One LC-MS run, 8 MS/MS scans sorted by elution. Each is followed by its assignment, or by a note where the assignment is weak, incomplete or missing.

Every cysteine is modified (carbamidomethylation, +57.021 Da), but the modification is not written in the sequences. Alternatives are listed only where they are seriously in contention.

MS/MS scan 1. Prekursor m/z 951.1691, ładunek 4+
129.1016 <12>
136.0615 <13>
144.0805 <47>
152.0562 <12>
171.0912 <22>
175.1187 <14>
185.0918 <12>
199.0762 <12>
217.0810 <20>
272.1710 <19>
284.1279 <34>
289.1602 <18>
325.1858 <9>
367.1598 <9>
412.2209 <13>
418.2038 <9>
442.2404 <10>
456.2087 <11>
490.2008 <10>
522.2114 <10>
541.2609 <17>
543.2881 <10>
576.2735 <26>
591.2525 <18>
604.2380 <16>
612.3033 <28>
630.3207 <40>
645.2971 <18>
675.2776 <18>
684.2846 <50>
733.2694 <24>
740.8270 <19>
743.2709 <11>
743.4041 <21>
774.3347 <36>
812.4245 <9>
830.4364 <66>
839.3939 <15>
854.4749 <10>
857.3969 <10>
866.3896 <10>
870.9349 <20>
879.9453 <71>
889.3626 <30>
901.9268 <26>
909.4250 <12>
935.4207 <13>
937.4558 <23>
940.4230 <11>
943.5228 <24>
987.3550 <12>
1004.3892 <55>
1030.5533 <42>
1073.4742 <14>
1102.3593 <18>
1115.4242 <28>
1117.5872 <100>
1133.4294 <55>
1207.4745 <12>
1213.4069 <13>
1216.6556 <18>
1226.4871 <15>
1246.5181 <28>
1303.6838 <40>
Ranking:
- SPVQEASSATDTDTNS[Phospho]QEDPADTASVSSLSLSTGHTK	55%
- SPVQEASSATDTDT[Phospho]NSQEDPADTASVSSLSLSTGHTK	25%
- SPVQEASSATDT[Phospho]DTNSQEDPADTASVSSLSLSTGHTK	10%
Localization is not certain.
Protein: Protein FAM91A1 (FAM91A1, Q658Y4); Organism: Homo sapiens
Identified fragments (best match):
129.1016 <12> <y1-H2O+>
136.0615 <13> <n/a>
144.0805 <47> <n/a>
152.0562 <12> <n/a>
171.0912 <22> <n/a>
175.1187 <14> <n/a>
185.0918 <12> <b2+>
199.0762 <12> <n/a>
217.0810 <20> <internal-TD>
272.1710 <19> <n/a>
284.1279 <34> <n/a>
289.1602 <18> <n/a>
325.1858 <9> <internal-PVQ>
367.1598 <9> <n/a>
412.2209 <13> <b4+>
418.2038 <9> <n/a>
442.2404 <10> <y4+>
456.2087 <11> <internal-PADTA>
490.2008 <10> <n/a>
522.2114 <10> <n/a>
541.2609 <17> <b5+>
543.2881 <10> <y5+>
576.2735 <26> <n/a>
591.2525 <18> <n/a>
604.2380 <16> <n/a>
612.3033 <28> <b6+>
630.3207 <40> <y6+>
645.2971 <18> <n/a>
675.2776 <18> <n/a>
684.2846 <50> <n/a>
733.2694 <24> <n/a>
740.8270 <19> <n/a>
743.2709 <11> <n/a>
743.4041 <21> <y7+>
774.3347 <36> <n/a>
812.4245 <9> <y8-H2O+>
830.4364 <66> <y8+>
839.3939 <15> <b9-H2O+>
854.4749 <10> <n/a>
857.3969 <10> <b9+>
866.3896 <10> <n/a>
870.9349 <20> <y18-H2O++>
879.9453 <71> <y18++>
889.3626 <30> <n/a>
901.9268 <26> <n/a>
909.4250 <12> <n/a>
935.4207 <13> <n/a>
937.4558 <23> <y19++>
940.4230 <11> <n/a>
943.5228 <24> <y9+>
987.3550 <12> <n/a>
1004.3892 <55> <n/a>
1030.5533 <42> <y10+>
1073.4742 <14> <b11+>
1102.3593 <18> <n/a>
1115.4242 <28> <n/a>
1117.5872 <100> <y11+>
1133.4294 <55> <n/a>
1207.4745 <12> <n/a>
1213.4069 <13> <n/a>
1216.6556 <18> <y12+>
1226.4871 <15> <n/a>
1246.5181 <28> <n/a>
1303.6838 <40> <y13+>

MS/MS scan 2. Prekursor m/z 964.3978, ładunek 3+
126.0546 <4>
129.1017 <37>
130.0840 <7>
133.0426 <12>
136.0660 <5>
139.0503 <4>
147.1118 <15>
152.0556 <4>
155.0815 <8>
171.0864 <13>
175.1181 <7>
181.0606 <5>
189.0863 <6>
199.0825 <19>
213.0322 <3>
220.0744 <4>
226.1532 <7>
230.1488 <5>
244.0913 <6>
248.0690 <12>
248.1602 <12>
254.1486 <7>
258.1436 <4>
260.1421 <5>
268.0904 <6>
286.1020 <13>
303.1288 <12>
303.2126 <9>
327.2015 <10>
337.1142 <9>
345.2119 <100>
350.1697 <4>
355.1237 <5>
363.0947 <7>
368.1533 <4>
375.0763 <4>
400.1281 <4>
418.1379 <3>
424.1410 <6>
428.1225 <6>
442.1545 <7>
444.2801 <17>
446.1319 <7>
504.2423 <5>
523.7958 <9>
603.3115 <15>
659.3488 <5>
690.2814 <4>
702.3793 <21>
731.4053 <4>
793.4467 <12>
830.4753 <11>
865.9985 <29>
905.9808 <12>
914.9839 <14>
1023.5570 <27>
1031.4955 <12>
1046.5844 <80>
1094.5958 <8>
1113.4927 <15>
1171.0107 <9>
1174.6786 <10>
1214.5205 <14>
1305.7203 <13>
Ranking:
- ESSCSDSTNEY[Phospho]MDMKPGVSYVVPTK	80%
Identified fragments:
126.0546 <4> <n/a>
129.1017 <37> <y1-H2O+>
130.0840 <7> <y1-NH3+>
133.0426 <12> <imm. C(cam)>
136.0660 <5> <n/a>
139.0503 <4> <n/a>
147.1118 <15> <y1+>
152.0556 <4> <n/a>
155.0815 <8> <internal-PG>
171.0864 <13> <n/a>
175.1181 <7> <n/a>
181.0606 <5> <n/a>
189.0863 <6> <a2+>
199.0825 <19> <n/a>
213.0322 <3> <n/a>
220.0744 <4> <internal-SC-CO>
226.1532 <7> <internal-KP>
230.1488 <5> <y2-H2O+>
244.0913 <6> <internal-NE>
248.0690 <12> <internal-SC>
248.1602 <12> <y2+>
254.1486 <7> <internal-PGV>
258.1436 <4> <n/a>
260.1421 <5> <internal-MK>
268.0904 <6> <n/a>
286.1020 <13> <b3-H2O+>
303.1288 <12> <internal-STN>
303.2126 <9> <n/a>
327.2015 <10> <y3-H2O+>
337.1142 <9> <n/a>
345.2119 <100> <y3+>
350.1697 <4> <internal-VSY>
355.1237 <5> <n/a>
363.0947 <7> <internal-CSD>
368.1533 <4> <n/a>
375.0763 <4> <internal-Y[Phospho]M>
400.1281 <4> <n/a>
418.1379 <3> <n/a>
424.1410 <6> <n/a>
428.1225 <6> <n/a>
442.1545 <7> <n/a>
444.2801 <17> <y4+>
446.1319 <7> <b4-H2O+>
504.2423 <5> <internal-PGVSY>
523.7958 <9> <y10++>
603.3115 <15> <internal-PGVSYV>
659.3488 <5> <n/a>
690.2814 <4> <n/a>
702.3793 <21> <n/a>
731.4053 <4> <n/a>
793.4467 <12> <y7+>
830.4753 <11> <n/a>
865.9985 <29> <n/a>
905.9808 <12> <n/a>
914.9839 <14> <n/a>
1023.5570 <27> <n/a>
1031.4955 <12> <n/a>
1046.5844 <80> <y10+>
1094.5958 <8> <n/a>
1113.4927 <15> <y19++>
1171.0107 <9> <y20++>
1174.6786 <10> <y11+>
1214.5205 <14> <y21++>
1305.7203 <13> <y12+>

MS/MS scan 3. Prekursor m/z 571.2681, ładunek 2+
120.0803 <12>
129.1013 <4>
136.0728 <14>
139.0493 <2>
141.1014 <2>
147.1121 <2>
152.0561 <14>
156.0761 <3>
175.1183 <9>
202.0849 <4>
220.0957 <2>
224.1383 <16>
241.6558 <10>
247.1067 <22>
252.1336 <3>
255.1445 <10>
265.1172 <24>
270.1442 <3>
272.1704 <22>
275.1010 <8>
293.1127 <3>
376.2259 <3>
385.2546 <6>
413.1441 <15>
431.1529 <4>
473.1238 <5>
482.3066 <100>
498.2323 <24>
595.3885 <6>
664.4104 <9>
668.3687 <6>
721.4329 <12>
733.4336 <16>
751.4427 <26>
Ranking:
- EYSS[Phospho]LPLPR	90%
- EYS[Phospho]SLPLPR	5%
Localization is not certain.
Calculated mass: 1140.5216 Da; Intensity explained: 65%; Protein: Inositol 1,4,5-triphosphate receptor associated 2 (IRAG2, Q12912); Organism: Homo sapiens
Identified fragments (best match):
120.0803 <12> <n/a>
129.1013 <4> <n/a>
136.0728 <14> <imm. Y>
139.0493 <2> <n/a>
141.1014 <2> <n/a>
147.1121 <2> <n/a>
152.0561 <14> <n/a>
156.0761 <3> <n/a>
175.1183 <9> <y1+>
202.0849 <4> <n/a>
220.0957 <2> <n/a>
224.1383 <16> <n/a>
241.6558 <10> <y4++>
247.1067 <22> <n/a>
252.1336 <3> <n/a>
255.1445 <10> <y2-NH3+>
265.1172 <24> <a2+>
270.1442 <3> <n/a>
272.1704 <22> <y2+>
275.1010 <8> <b2-H2O+>
293.1127 <3> <b2+>
376.2259 <3> <y7-H3PO4++>
385.2546 <6> <y3+>
413.1441 <15> <n/a>
431.1529 <4> <n/a>
473.1238 <5> <n/a>
482.3066 <100> <y4+>
498.2323 <24> <y8-NH3++>
595.3885 <6> <y5+>
664.4104 <9> <y6-H3PO4+>
668.3687 <6> <n/a>
721.4329 <12> <n/a>
733.4336 <16> <n/a>
751.4427 <26> <y7-H3PO4+>

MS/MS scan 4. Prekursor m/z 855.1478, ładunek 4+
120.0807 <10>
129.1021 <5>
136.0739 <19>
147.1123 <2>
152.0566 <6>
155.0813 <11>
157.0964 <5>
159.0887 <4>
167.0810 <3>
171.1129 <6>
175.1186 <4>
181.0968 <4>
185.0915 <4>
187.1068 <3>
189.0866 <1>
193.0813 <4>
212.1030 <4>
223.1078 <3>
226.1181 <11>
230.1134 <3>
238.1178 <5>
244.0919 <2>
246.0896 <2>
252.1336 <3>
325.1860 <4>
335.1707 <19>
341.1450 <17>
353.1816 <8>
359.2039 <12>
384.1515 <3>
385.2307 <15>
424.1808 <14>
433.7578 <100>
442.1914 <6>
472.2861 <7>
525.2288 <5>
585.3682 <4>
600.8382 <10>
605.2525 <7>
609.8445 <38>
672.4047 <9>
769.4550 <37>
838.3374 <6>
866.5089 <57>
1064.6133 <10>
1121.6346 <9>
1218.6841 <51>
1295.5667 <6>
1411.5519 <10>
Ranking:
- TSS[Phospho]DSALHTSVMNPSPQDTYPGPTPPSILPSR	25%
- TSSDSALHTS[Phospho]VMNPSPQDTYPGPTPPSILPSR	25%
- TSSDS[Phospho]ALHTSVMNPSPQDTYPGPTPPSILPSR	20%
- TSSDSALHT[Phospho]SVMNPSPQDTYPGPTPPSILPSR	10%
Localization is not certain.
Identified fragments (best match):
120.0807 <10> <n/a>
129.1021 <5> <n/a>
136.0739 <19> <imm. Y>
147.1123 <2> <n/a>
152.0566 <6> <n/a>
155.0813 <11> <internal-PG>
157.0964 <5> <internal-PS-CO>
159.0887 <4> <n/a>
167.0810 <3> <internal-PS-H2O>
171.1129 <6> <n/a>
175.1186 <4> <y1+>
181.0968 <4> <n/a>
185.0915 <4> <internal-PS>
187.1068 <3> <internal-SV>
189.0866 <1> <b2+>
193.0813 <4> <n/a>
212.1030 <4> <internal-NP>
223.1078 <3> <n/a>
226.1181 <11> <internal-PQ>
230.1134 <3> <n/a>
238.1178 <5> <n/a>
244.0919 <2> <internal-QD>
246.0896 <2> <internal-MN>
252.1336 <3> <internal-PGP>
325.1860 <4> <n/a>
335.1707 <19> <n/a>
341.1450 <17> <internal-PQD>
353.1816 <8> <internal-PGPT>
359.2039 <12> <y3+>
384.1515 <3> <n/a>
385.2307 <15> <y7++>
424.1808 <14> <n/a>
433.7578 <100> <y8++>
442.1914 <6> <internal-PQDT>
472.2861 <7> <y4+>
525.2288 <5> <internal-PSPQD>
585.3682 <4> <y5+>
600.8382 <10> <y12-H2O++>
605.2525 <7> <internal-PQDTY>
609.8445 <38> <y12++>
672.4047 <9> <y6+>
769.4550 <37> <y7+>
838.3374 <6> <b16-NH3++>
866.5089 <57> <y8+>
1064.6133 <10> <y10+>
1121.6346 <9> <y11+>
1218.6841 <51> <y12+>
1295.5667 <6> <n/a>
1411.5519 <10> <b13+>

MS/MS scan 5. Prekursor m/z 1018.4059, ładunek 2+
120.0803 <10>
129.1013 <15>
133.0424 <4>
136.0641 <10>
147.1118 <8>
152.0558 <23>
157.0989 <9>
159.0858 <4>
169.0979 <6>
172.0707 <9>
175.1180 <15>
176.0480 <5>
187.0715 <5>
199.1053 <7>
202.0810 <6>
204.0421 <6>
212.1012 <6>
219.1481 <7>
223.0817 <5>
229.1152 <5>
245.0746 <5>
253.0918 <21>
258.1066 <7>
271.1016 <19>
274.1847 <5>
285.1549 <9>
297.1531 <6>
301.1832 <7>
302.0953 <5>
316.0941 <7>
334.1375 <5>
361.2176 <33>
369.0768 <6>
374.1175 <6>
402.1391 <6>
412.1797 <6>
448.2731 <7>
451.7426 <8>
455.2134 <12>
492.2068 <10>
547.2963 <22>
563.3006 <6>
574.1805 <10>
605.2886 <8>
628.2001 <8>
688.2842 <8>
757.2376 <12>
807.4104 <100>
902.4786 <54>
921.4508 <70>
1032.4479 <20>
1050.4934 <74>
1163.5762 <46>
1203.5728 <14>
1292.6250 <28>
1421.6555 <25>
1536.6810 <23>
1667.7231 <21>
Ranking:
- NSS[Phospho]MDEEIENPYWSVR	90%
- NS[Phospho]SMDEEIENPYWSVR	10%
Localization is not certain.
Calculated mass: 2034.8030 Da; Intensity explained: 57%; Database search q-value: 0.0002; Protein: Dixin (DIXDC1, Q155Q3); Organism: Homo sapiens
Identified fragments (best match):
120.0803 <10> <n/a>
129.1013 <15> <n/a>
133.0424 <4> <n/a>
136.0641 <10> <n/a>
147.1118 <8> <n/a>
152.0558 <23> <n/a>
157.0989 <9> <n/a>
159.0858 <4> <n/a>
169.0979 <6> <n/a>
172.0707 <9> <n/a>
175.1180 <15> <y1+>
176.0480 <5> <n/a>
187.0715 <5> <n/a>
199.1053 <7> <n/a>
202.0810 <6> <b2+>
204.0421 <6> <n/a>
212.1012 <6> <internal-NP>
219.1481 <7> <n/a>
223.0817 <5> <n/a>
229.1152 <5> <n/a>
245.0746 <5> <internal-DE>
253.0918 <21> <n/a>
258.1066 <7> <n/a>
271.1016 <19> <b3-H3PO4+>
274.1847 <5> <y2+>
285.1549 <9> <n/a>
297.1531 <6> <n/a>
301.1832 <7> <n/a>
302.0953 <5> <n/a>
316.0941 <7> <n/a>
334.1375 <5> <n/a>
361.2176 <33> <y3+>
369.0768 <6> <b3+>
374.1175 <6> <internal-DEE>
402.1391 <6> <b4-H3PO4+>
412.1797 <6> <n/a>
448.2731 <7> <n/a>
451.7426 <8> <n/a>
455.2134 <12> <n/a>
492.2068 <10> <n/a>
547.2963 <22> <y4+>
563.3006 <6> <n/a>
574.1805 <10> <n/a>
605.2886 <8> <n/a>
628.2001 <8> <n/a>
688.2842 <8> <n/a>
757.2376 <12> <n/a>
807.4104 <100> <y6+>
902.4786 <54> <n/a>
921.4508 <70> <y7+>
1032.4479 <20> <n/a>
1050.4934 <74> <y8+>
1163.5762 <46> <y9+>
1203.5728 <14> <n/a>
1292.6250 <28> <y10+>
1421.6555 <25> <y11+>
1536.6810 <23> <y12+>
1667.7231 <21> <y13+>

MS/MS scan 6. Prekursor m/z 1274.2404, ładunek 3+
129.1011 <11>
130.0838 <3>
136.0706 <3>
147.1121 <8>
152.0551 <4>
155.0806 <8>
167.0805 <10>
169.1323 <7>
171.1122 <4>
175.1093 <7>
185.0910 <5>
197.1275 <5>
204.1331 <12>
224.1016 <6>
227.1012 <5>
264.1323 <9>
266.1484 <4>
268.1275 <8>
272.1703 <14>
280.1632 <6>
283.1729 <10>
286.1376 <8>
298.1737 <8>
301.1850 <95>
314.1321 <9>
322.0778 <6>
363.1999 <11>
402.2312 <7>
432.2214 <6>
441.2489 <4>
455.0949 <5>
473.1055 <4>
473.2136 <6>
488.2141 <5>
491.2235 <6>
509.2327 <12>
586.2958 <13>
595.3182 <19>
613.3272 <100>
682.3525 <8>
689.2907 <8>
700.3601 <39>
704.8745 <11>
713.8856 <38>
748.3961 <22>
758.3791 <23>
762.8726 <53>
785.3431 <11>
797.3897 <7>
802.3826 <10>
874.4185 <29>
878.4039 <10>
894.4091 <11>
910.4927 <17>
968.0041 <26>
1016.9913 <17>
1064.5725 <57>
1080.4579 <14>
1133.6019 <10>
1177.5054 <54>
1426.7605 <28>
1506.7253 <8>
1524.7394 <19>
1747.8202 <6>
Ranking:
- AMVADNSLYDPESPVTPSTPGS[Phospho]PPVS[Phospho]PGPLSPGGTPGK	65%
- AMVADNSLYDPESPVTPST[Phospho]PGSPPVS[Phospho]PGPLSPGGTPGK	10%
- AMVADNSLYDPESPVTPS[Phospho]TPGSPPVS[Phospho]PGPLSPGGTPGK	5%
Localization is not certain.
Protein: RELT-like protein 1 (RELL1, Q8IUW5); Organism: Homo sapiens
Identified fragments (best match):
129.1011 <11> <y1-H2O+>
130.0838 <3> <y1-NH3+>
136.0706 <3> <n/a>
147.1121 <8> <y1+>
152.0551 <4> <n/a>
155.0806 <8> <internal-PG>
167.0805 <10> <internal-SP-H2O>
169.1323 <7> <internal-PV-CO>
171.1122 <4> <internal-VA>
175.1093 <7> <n/a>
185.0910 <5> <internal-SP>
197.1275 <5> <internal-PV>
204.1331 <12> <y2+>
224.1016 <6> <n/a>
227.1012 <5> <internal-PE>
264.1323 <9> <n/a>
266.1484 <4> <n/a>
268.1275 <8> <n/a>
272.1703 <14> <n/a>
280.1632 <6> <internal-PVT-H2O>
283.1729 <10> <y3-H2O+>
286.1376 <8> <internal-VAD>
298.1737 <8> <internal-PVT>
301.1850 <95> <y3+>
314.1321 <9> <internal-PES>
322.0778 <6> <internal-PGS[Phospho]>
363.1999 <11> <n/a>
402.2312 <7> <y4+>
432.2214 <6> <n/a>
441.2489 <4> <y5-H2O+>
455.0949 <5> <n/a>
473.1055 <4> <n/a>
473.2136 <6> <n/a>
488.2141 <5> <b5+>
491.2235 <6> <n/a>
509.2327 <12> <n/a>
586.2958 <13> <n/a>
595.3182 <19> <y7-H2O+>
613.3272 <100> <y7+>
682.3525 <8> <y8-H2O+>
689.2907 <8> <b7+>
700.3601 <39> <y8+>
704.8745 <11> <n/a>
713.8856 <38> <y16-H3PO4++>
748.3961 <22> <n/a>
758.3791 <23> <n/a>
762.8726 <53> <y16++>
785.3431 <11> <b8-NH3+>
797.3897 <7> <y17-H3PO4++>
802.3826 <10> <b8+>
874.4185 <29> <y19-H3PO4++>
878.4039 <10> <n/a>
894.4091 <11> <n/a>
910.4927 <17> <y10+>
968.0041 <26> <n/a>
1016.9913 <17> <y22-H3PO4++>
1064.5725 <57> <y12+>
1080.4579 <14> <b10+>
1133.6019 <10> <y13-H3PO4+>
1177.5054 <54> <b11+>
1426.7605 <28> <y16-H3PO4+>
1506.7253 <8> <y16-H2O+>
1524.7394 <19> <y16+>
1747.8202 <6> <y19-H3PO4+>

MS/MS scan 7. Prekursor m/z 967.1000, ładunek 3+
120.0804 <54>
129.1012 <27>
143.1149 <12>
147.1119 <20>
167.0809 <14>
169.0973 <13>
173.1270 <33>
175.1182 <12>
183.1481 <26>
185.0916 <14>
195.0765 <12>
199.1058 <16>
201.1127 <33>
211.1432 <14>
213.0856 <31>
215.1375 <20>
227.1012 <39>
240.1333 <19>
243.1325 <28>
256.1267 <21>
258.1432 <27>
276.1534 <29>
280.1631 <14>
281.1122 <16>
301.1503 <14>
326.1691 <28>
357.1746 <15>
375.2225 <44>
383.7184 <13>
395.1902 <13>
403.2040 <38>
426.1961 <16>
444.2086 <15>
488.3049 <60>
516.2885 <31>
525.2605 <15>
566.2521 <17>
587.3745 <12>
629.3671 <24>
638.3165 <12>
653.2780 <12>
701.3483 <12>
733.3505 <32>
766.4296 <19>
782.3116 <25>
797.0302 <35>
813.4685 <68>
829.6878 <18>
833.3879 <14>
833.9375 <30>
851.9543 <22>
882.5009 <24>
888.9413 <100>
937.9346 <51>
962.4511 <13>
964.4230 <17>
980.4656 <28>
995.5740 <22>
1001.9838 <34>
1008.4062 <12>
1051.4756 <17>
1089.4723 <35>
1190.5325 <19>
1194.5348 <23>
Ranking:
- LENSVSAPEPDIS[Phospho]EEELS[Phospho]PEVIVEK	99%
Calculated mass: 2898.2712 Da; Intensity explained: 38%; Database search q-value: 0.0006; Protein: Zinc finger protein 184 (ZNF184, Q99676); Organism: Homo sapiens
Identified fragments:
120.0804 <54> <n/a>
129.1012 <27> <y1-H2O+>
143.1149 <12> <n/a>
147.1119 <20> <y1+>
167.0809 <14> <n/a>
169.0973 <13> <n/a>
173.1270 <33> <n/a>
175.1182 <12> <n/a>
183.1481 <26> <n/a>
185.0916 <14> <n/a>
195.0765 <12> <n/a>
199.1058 <16> <n/a>
201.1127 <33> <n/a>
211.1432 <14> <n/a>
213.0856 <31> <n/a>
215.1375 <20> <a2+>
227.1012 <39> <n/a>
240.1333 <19> <n/a>
243.1325 <28> <b2+>
256.1267 <21> <internal-SAP>
258.1432 <27> <y2-H2O+>
276.1534 <29> <y2+>
280.1631 <14> <n/a>
281.1122 <16> <n/a>
301.1503 <14> <internal-NSV>
326.1691 <28> <internal-PDI>
357.1746 <15> <b3+>
375.2225 <44> <y3+>
383.7184 <13> <n/a>
395.1902 <13> <internal-APEP>
403.2040 <38> <n/a>
426.1961 <16> <b4-H2O+>
444.2086 <15> <b4+>
488.3049 <60> <y4+>
516.2885 <31> <n/a>
525.2605 <15> <b5-H2O+>
566.2521 <17> <n/a>
587.3745 <12> <y5+>
629.3671 <24> <n/a>
638.3165 <12> <n/a>
653.2780 <12> <n/a>
701.3483 <12> <b7+>
733.3505 <32> <n/a>
766.4296 <19> <n/a>
782.3116 <25> <n/a>
797.0302 <35> <n/a>
813.4685 <68> <y7+>
829.6878 <18> <n/a>
833.3879 <14> <n/a>
833.9375 <30> <n/a>
851.9543 <22> <n/a>
882.5009 <24> <n/a>
888.9413 <100> <n/a>
937.9346 <51> <y16-H3PO4++>
962.4511 <13> <y8-H2O+>
964.4230 <17> <n/a>
980.4656 <28> <y8+>
995.5740 <22> <y9-H3PO4+>
1001.9838 <34> <n/a>
1008.4062 <12> <n/a>
1051.4756 <17> <n/a>
1089.4723 <35> <n/a>
1190.5325 <19> <n/a>
1194.5348 <23> <n/a>

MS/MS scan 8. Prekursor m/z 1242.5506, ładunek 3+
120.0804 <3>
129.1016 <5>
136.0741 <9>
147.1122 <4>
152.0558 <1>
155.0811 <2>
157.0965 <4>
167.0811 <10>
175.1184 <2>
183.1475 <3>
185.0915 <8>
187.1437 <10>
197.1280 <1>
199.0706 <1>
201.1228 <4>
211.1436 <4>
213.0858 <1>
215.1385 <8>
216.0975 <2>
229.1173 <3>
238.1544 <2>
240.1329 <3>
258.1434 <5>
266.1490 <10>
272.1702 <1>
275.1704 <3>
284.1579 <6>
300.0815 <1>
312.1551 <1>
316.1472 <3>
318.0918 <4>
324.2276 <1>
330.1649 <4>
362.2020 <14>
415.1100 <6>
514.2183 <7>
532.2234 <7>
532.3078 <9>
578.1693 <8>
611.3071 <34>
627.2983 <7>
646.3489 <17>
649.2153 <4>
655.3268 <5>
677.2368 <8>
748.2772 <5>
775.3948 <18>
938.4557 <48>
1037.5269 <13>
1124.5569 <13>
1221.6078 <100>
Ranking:
- TLDSDISCPLLESDLAYS[Phospho]DDDVPSVYENGLSQK	30%
- TLDSDIS[Phospho]CPLLESDLAYSDDDVPSVYENGLSQK	30%
- TLDSDISCPLLES[Phospho]DLAYSDDDVPSVYENGLSQK	20%
- TLDSDISCPLLESDLAY[Phospho]SDDDVPSVYENGLSQK	5%
Localization is not certain.
Protein: ATPase family AAA domain-containing protein 2 (ATAD2, Q6PL18); Organism: Homo sapiens
Identified fragments (best match):
120.0804 <3> <n/a>
129.1016 <5> <y1-H2O+>
136.0741 <9> <imm. Y>
147.1122 <4> <y1+>
152.0558 <1> <n/a>
155.0811 <2> <n/a>
157.0965 <4> <internal-PS-CO>
167.0811 <10> <internal-PS-H2O>
175.1184 <2> <n/a>
183.1475 <3> <internal-PL-CO>
185.0915 <8> <internal-PS>
187.1437 <10> <a2+>
197.1280 <1> <b2-H2O+>
199.0706 <1> <n/a>
201.1228 <4> <internal-IS>
211.1436 <4> <internal-PL>
213.0858 <1> <n/a>
215.1385 <8> <b2+>
216.0975 <2> <internal-SQ>
229.1173 <3> <internal-LD>
238.1544 <2> <n/a>
240.1329 <3> <n/a>
258.1434 <5> <y2-NH3+>
266.1490 <10> <internal-VPS-H2O>
272.1702 <1> <n/a>
275.1704 <3> <y2+>
284.1579 <6> <internal-VPS>
300.0815 <1> <internal-DSD-H2O>
312.1551 <1> <b3-H2O+>
316.1472 <3> <internal-LDS>
318.0918 <4> <internal-DSD>
324.2276 <1> <internal-PLL>
330.1649 <4> <b3+>
362.2020 <14> <y3+>
415.1100 <6> <n/a>
514.2183 <7> <b5-H2O+>
532.2234 <7> <b5+>
532.3078 <9> <y5+>
578.1693 <8> <n/a>
611.3071 <34> <y11++>
627.2983 <7> <b6-H2O+>
646.3489 <17> <y6+>
649.2153 <4> <n/a>
655.3268 <5> <internal-PLLESD>
677.2368 <8> <n/a>
748.2772 <5> <n/a>
775.3948 <18> <y7+>
938.4557 <48> <y8+>
1037.5269 <13> <y9+>
1124.5569 <13> <y10+>
1221.6078 <100> <y11+>

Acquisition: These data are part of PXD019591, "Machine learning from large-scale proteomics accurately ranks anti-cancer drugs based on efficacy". Origin (species): Homo sapiens. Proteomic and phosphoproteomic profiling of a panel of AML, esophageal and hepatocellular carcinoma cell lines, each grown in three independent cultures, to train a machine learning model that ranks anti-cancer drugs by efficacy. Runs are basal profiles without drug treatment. Experimental condition: material: cancer cell line. Digested with trypsin. Spectrometer: Q Exactive Plus.